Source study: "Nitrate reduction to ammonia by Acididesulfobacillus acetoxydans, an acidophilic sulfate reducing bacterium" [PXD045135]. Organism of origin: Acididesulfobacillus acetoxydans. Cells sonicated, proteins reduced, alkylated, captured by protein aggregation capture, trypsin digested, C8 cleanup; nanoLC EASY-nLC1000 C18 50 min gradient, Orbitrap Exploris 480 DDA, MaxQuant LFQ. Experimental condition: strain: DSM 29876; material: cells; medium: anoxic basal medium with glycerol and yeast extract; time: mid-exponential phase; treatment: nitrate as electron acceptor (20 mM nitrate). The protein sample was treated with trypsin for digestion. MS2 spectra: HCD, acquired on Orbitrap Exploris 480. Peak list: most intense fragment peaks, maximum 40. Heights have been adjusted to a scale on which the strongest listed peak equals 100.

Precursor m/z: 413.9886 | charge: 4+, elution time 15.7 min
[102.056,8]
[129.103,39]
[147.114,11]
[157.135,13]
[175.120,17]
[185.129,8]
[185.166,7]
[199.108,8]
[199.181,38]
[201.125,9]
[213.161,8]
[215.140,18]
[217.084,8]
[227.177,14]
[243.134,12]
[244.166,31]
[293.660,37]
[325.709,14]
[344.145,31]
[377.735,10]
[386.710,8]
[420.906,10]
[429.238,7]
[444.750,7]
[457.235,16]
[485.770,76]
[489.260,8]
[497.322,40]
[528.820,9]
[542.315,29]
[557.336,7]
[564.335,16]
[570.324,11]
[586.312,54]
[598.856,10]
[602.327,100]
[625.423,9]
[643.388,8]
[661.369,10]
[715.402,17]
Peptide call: IDDILISEEKPKPR
ID confidence: 99%
Mods: none
Molecular formula: C73H125N19O24
Theoretical neutral mass: 1651.9145 Da
Mass error: +6.5 ppm
Matched intensity: 34%
Organism: Acididesulfobacillus acetoxydans
Neutral mass: 1651.925 Da
Residues whose order the peaks leave open: I1-D3, S7-E8, P11-P13
Explained peaks: 102.056 = imm E | 175.120 = y_1 | 201.125 = a_2 | 344.145 = b_3 | 377.735 = y_6(2+) | 429.238 = a_4 | 457.235 = b_4 | 485.770 = y_8(2+) | 497.322 = y_4 | 542.315 = y_9(2+) | 570.324 = b_5 | 598.856 = y_10(2+) | 625.423 = y_5